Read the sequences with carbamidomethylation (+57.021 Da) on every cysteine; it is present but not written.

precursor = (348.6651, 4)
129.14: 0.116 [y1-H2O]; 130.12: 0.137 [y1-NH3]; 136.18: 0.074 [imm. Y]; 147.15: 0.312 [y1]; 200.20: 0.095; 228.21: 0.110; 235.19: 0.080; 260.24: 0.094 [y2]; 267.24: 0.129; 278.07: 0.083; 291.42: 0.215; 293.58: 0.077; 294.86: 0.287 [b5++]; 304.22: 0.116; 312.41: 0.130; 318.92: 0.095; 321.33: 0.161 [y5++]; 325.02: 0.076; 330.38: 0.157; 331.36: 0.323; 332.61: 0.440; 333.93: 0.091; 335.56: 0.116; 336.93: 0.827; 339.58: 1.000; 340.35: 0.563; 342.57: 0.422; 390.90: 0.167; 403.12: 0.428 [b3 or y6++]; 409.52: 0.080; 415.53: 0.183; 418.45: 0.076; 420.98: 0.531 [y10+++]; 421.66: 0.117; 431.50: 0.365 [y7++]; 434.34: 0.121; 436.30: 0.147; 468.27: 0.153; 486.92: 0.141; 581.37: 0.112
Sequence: MRDQGYEDHLK
ID confidence: 0.99
Other candidates: -
Mods: none
Formula: C58H90N18O20S
Matched intensity: 28%
Backbone bonds with an ion: 6 of 10
Source protein: Novel STAND NTPase 3 domain-containing protein (A0A8W8JQM0)
Location: 341-351
Organism: Magallana gigas
Measured neutral mass: 1390.631 Da
Order not shown by the fragments: R2-Q4, E7-H9

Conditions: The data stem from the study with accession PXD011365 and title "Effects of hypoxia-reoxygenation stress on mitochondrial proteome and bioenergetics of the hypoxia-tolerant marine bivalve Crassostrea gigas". Sample source (organism): Magallana gigas. Recorded for this sample: material: gill mitochondria; extract: phosphoprotein-enriched mitochondrial proteins. Proteolysis was carried out with trypsin. Low-resolution MS/MS; allow 0.5 m/z on fragment masses.